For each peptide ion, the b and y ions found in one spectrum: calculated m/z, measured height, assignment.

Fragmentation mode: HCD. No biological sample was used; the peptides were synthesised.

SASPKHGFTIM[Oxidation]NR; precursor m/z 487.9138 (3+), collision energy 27
#1 159.08[0.41] b2
#2 175.12[0.03] y1
#3 246.11[0.12] b3
#4 275.14[0.03] y4^2
#5 289.16[0.03] y2
#6 304.66[0.03] b6^2
#7 325.67[0.05] y5^2
#8 333.17[0.04] b7^2
#9 399.20[0.01] y6^2
#10 406.71[0.06] b8^2
#11 436.20[0.18] y3
#12 457.23[0.05] b9^2
#13 496.24[0.19] y8^2
#14 549.28[0.20] y4
#15 560.29[0.13] y9^2
#16 608.32[0.02] b6
#17 608.82[0.58] y10^2
#18 644.31[0.02] b12^2
#19 650.33[0.32] y5
#20 652.33[1.00] y11^2
#21 665.34[0.05] b7
#22 687.85[0.13] y12^2
#23 797.40[0.05] y6
#24 812.40[0.03] b8
#25 854.42[0.15] y7
#26 913.45[0.01] b9
#27 991.48[0.11] y8

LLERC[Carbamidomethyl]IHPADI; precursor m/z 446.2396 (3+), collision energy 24
#1 132.10[0.09] y1
#2 227.18[0.02] b2
#3 247.13[0.03] y2
#4 415.22[0.03] y4
#5 461.75[0.06] b7^2
#6 491.25[0.01] y8^2
#7 510.28[0.01] b8^2
#8 545.79[0.07] b9^2
#9 552.28[0.01] y5
#10 555.77[0.15] y9^2
#11 603.31[1.00] b10^2
#12 612.31[0.17] y10^2
#13 785.43[0.02] b6
#14 922.49[0.06] b7

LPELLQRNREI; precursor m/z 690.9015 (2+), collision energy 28
#1 132.10[0.01] y1
#2 211.14[0.02] b2
#3 340.19[0.05] b3
#4 417.25[0.01] y3
#5 453.27[0.03] b4
#6 521.31[0.15] y8^2
#7 531.29[0.03] y4
#8 560.83[0.08] b9^2
#9 566.35[0.01] b5
#10 585.83[0.02] y9^2
#11 625.35[0.12] b10^2
#12 634.36[1.00] y10^2
#13 850.51[0.02] b7

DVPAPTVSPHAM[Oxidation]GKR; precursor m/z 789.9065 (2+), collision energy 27
#1 175.12[0.03] y1
#2 215.10[0.01] b2
#3 312.16[0.05] b3
#4 383.19[0.04] b4
#5 598.81[0.41] y11^2
#6 634.33[0.02] y12^2
#7 682.86[1.00] y13^2
#8 715.37[0.01] y6
#9 732.39[0.10] y14^2
#10 812.42[0.06] y7
#11 899.45[0.08] y8
#12 1099.57[0.01] y10
#13 1196.62[0.13] y11
#14 1267.66[0.02] y12
#15 1364.71[0.01] y13

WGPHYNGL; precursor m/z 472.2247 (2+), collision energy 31
#1 132.10[1.00] y1
#2 189.12[0.80] y2
#3 244.11[0.21] b2
#4 303.17[0.07] y3
#5 378.17[0.03] b6^2
#6 406.68[0.04] b7^2
#7 466.23[0.08] y4
#8 478.22[0.24] b4
#9 603.29[0.29] y5
#10 641.28[0.43] b5
#11 700.34[0.32] y6
#12 755.33[0.18] b6
#13 757.36[0.68] y7
#14 812.35[0.50] b7

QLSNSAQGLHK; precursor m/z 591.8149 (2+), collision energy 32
#1 147.11[0.14] y1
#2 242.15[0.24] b2
#3 284.17[0.32] y2
#4 329.18[0.06] b3
#5 427.73[0.08] y8^2
#6 454.28[0.21] y4
#7 471.24[0.17] y9^2
#8 518.76[0.13] b10^2
#9 527.79[0.07] y10^2
#10 582.34[0.17] y5
#11 653.37[0.30] y6
#12 740.40[0.36] y7
#13 854.45[0.24] y8
#14 941.48[1.00] y9
#15 1036.52[0.05] b10
#16 1054.56[0.06] y10

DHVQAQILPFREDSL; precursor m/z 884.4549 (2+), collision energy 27
#1 110.07[0.02] immonium H
#2 132.10[0.01] y1
#3 219.13[0.01] y2
#4 253.09[1.00] b2
#5 352.16[0.74] b3
#6 463.20[0.02] y4
#7 480.22[0.32] b4
#8 551.26[0.29] b5
#9 619.30[0.07] y5
#10 653.36[0.03] b11^2
#11 679.32[0.30] b6
#12 717.88[0.04] b12^2
#13 766.37[0.05] y6
#14 775.39[0.18] b13^2
#15 792.40[0.38] b7
#16 818.91[0.10] b14^2
#17 826.94[0.16] y14^2
#18 863.43[0.96] y7
#19 905.48[0.39] b8
#20 976.51[0.42] y8
#21 1089.59[0.21] y9
#22 1149.61[0.02] b10
#23 1217.65[0.20] y10
#24 1288.69[0.24] y11
#25 1416.75[0.20] y12
#26 1515.82[0.06] y13

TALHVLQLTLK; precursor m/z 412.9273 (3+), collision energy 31
#1 147.11[0.42] y1
#2 173.09[0.22] b2
#3 212.12[0.05] b4^2
#4 260.20[0.29] y2
#5 361.24[0.35] y3
#6 423.24[0.34] b4
#7 474.33[0.26] y4
#8 476.30[1.00] y8^2
#9 522.30[0.29] b5
#10 532.84[0.32] y9^2
#11 568.36[0.35] y10^2
#12 602.39[0.22] y5
#13 635.39[0.11] b6
#14 715.47[0.55] y6
#15 763.45[0.09] b7
#16 814.54[0.69] y7
#17 951.60[0.12] y8

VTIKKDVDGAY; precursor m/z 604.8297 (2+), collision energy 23
#1 182.08[0.28] y1
#2 201.12[0.29] b2
#3 253.12[0.08] y2
#4 310.14[0.09] y3
#5 425.17[0.05] y4
#6 442.30[0.02] b4
#7 448.23[0.02] y8^2
#8 450.26[0.16] b8^2
#9 478.77[0.08] b9^2
#10 504.77[0.33] y9^2
#11 514.29[1.00] b10^2
#12 524.24[0.02] y5
#13 555.30[0.38] y10^2
#14 570.40[0.04] b5
#15 685.42[0.06] b6
#16 767.36[0.12] y7
#17 784.49[0.10] b7
#18 895.45[0.19] y8
#19 899.52[0.16] b8
#20 956.54[0.06] b9
#21 1008.54[0.17] y9
#22 1027.58[0.14] b10
#23 1109.58[0.03] y10

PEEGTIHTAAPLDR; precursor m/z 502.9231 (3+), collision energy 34
#1 175.12[0.55] y1
#2 227.10[0.54] b2
#3 250.65[0.10] y4^2
#4 286.16[0.01] y5^2
#5 290.15[0.04] y2
#6 356.15[0.19] b3
#7 382.68[0.36] b7^2
#8 403.23[0.04] y3
#9 413.17[0.05] b4
#10 433.21[0.20] b8^2
#11 440.74[0.38] y8^2
#12 468.72[0.10] b9^2
#13 500.28[0.72] y4
#14 504.24[0.09] b10^2
#15 514.21[0.17] b5
#16 547.80[0.01] y10^2
#17 571.32[0.51] y5
#18 576.31[0.15] y11^2
#19 627.30[0.14] b6
#20 640.83[0.29] y12^2
#21 642.36[0.81] y6
#22 705.35[0.38] y13^2
#23 743.40[1.00] y7
#24 764.36[0.05] b7
#25 880.46[0.31] y8
#26 993.55[0.04] y9
#27 1007.48[0.02] b10
#28 1151.62[0.01] y11

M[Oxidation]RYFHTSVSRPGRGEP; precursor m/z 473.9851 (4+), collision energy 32
#1 116.07[0.11] y1
#2 304.14[0.02] b2
#3 306.66[0.03] y6^2
#4 376.17[0.12] b5^2
#5 426.69[0.06] b6^2
#6 427.22[0.07] y12^3
#7 427.88[0.02] b10^3
#8 428.23[0.06] y8^2
#9 458.24[0.35] y4
#10 467.21[0.07] b3
#11 477.76[0.10] y9^2
#12 515.26[0.02] y5
#13 521.28[0.55] y10^2
#14 550.28[0.14] b14^3
#15 571.80[1.00] y11^2
#16 612.31[0.13] y6
#17 614.28[0.23] b4
#18 640.33[0.10] y12^2

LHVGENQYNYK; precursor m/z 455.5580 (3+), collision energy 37
#1 147.11[0.30] y1
#2 251.15[1.00] b2
#3 310.18[0.43] y2
#4 325.67[0.02] b6^2
#5 350.22[0.45] b3
#6 407.24[0.17] b4
#7 424.22[0.43] y3
#8 536.28[0.21] b5
#9 587.28[0.30] y4
#10 650.33[0.07] b6
#11 778.38[0.02] b7

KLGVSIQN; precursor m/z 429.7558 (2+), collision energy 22
#1 133.06[0.86] y1
#2 242.19[0.05] b2
#3 261.12[0.26] y2
#4 299.21[0.02] b3
#5 299.70[0.03] b6^2
#6 363.73[0.09] b7^2
#7 374.20[0.02] y3
#8 398.28[0.36] b4
#9 461.24[0.14] y4
#10 485.31[0.16] b5
#11 560.30[0.01] y5
#12 598.39[0.64] b6
#13 617.33[0.04] y6
#14 726.45[1.00] b7
#15 730.41[0.01] y7

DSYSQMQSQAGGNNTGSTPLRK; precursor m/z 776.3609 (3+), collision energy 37
#1 147.11[0.22] y1
#2 203.07[0.36] b2
#3 303.21[0.19] y2
#4 366.13[0.29] b3
#5 453.16[0.24] b4
#6 513.35[1.00] y4
#7 572.81[0.11] y11^2
#8 581.22[0.08] b5
#9 601.32[0.14] y12^2
#10 614.40[0.34] y5
#11 636.84[0.18] y13^2
#12 701.43[0.32] y6
#13 744.38[0.34] y15^2
#14 758.45[0.94] y7
#15 808.41[0.10] y16^2
#16 859.50[0.57] y8
#17 973.54[0.35] y9
#18 1087.59[0.11] y10
#19 1144.61[0.41] y11
#20 1201.63[0.98] y12
#21 1272.67[0.79] y13
#22 1400.72[0.19] y14
#23 1487.76[0.39] y15
#24 1615.81[0.10] y16